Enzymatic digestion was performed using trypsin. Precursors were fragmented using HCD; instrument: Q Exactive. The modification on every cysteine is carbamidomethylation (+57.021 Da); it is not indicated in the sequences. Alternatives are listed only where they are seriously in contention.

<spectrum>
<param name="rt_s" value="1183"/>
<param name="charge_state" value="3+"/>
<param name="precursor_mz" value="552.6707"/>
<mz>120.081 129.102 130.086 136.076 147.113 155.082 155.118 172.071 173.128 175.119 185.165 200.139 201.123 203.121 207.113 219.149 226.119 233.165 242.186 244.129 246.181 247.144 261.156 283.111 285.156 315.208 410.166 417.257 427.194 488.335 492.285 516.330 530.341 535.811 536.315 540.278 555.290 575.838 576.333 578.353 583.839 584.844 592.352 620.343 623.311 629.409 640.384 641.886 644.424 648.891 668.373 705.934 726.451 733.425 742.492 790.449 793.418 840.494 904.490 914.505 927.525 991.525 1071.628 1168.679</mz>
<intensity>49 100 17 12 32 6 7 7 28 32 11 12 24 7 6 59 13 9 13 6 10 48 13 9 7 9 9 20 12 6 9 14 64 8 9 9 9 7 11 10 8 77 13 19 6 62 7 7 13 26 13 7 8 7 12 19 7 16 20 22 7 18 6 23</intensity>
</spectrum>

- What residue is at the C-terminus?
  Arginine, written R.

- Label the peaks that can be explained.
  {"y1": 175.119, "y3": 417.257, "y4": 530.341, "y5": 629.409, "y5^2": 315.208, "y6": 742.492, "y10": 1071.628, "y10^2": 536.315, "y11": 1168.679, "y11^2": 584.844, "y12^2": 648.891, "b2": 247.144, "b9": 914.505, "y11-H2O^2": 575.838, "y11-NH3^2": 576.333, "y12-NH3^2": 640.384, "a2": 219.149, "internal PG": 155.082, "internal GN": 172.071, "internal IK": 242.186, "internal GNI": 285.156, "internal PGTGN": 427.194, "internal PGTGNI": 540.278, "immonium F": 120.081}

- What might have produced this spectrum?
  VFIKPGTGNIVINKR - high, 99%

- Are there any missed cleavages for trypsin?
  After K14; 1 in total.

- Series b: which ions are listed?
  b2 and b9.

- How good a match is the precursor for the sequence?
  Theoretical m/z 552.6700; mass error +1.2 ppm.

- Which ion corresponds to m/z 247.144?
  The peak at m/z 247.144 is b2: the first 2 residues (VF), charge 1+.